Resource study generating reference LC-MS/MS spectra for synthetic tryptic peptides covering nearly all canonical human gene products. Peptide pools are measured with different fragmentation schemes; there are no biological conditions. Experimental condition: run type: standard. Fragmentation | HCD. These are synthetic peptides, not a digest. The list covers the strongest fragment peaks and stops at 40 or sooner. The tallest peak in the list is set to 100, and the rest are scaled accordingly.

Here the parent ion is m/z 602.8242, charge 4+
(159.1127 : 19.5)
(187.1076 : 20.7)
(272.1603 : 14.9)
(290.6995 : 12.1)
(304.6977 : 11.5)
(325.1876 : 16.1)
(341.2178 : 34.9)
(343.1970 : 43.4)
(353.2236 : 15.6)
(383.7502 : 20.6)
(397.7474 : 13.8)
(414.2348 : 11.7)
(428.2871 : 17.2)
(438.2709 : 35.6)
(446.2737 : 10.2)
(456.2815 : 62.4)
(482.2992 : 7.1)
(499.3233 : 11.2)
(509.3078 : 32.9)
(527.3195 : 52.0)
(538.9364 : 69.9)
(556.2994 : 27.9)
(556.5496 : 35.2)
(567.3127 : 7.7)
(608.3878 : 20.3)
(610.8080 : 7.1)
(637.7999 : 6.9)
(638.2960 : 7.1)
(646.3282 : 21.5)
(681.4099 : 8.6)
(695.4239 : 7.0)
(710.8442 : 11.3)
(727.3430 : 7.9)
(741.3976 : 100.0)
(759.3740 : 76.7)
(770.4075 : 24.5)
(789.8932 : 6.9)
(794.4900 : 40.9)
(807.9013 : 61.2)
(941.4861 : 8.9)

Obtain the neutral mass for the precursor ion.
2407.268 Da, calculated as (m/z − 1.00728) × 4.

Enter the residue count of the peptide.
Number of residues: 22.

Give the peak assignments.
a(2) (159.1127), b(2) (187.1076), y(3) (341.2178), b(7)++ (397.7474), b(8)++ (446.2737), y(15)+++ (538.9364), y(20)++++ (556.2994), y(20)++++ isotope (556.5496), y(5) (567.3127), int(PLRQL) (608.3878), y(11)++ (610.8080), y(12)++ (646.3282), b(6) (681.4099), y(13)++ (710.8442), y(6) (727.3430), y(20)+++ (741.3976), y(14)++ (759.3740), y(21)+++ (770.4075), b(7) (794.4900), y(15)++ (807.9013)

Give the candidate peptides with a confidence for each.
1. VSPLRQLPPEAGVSHLC(+57.02)PEPPK, 98%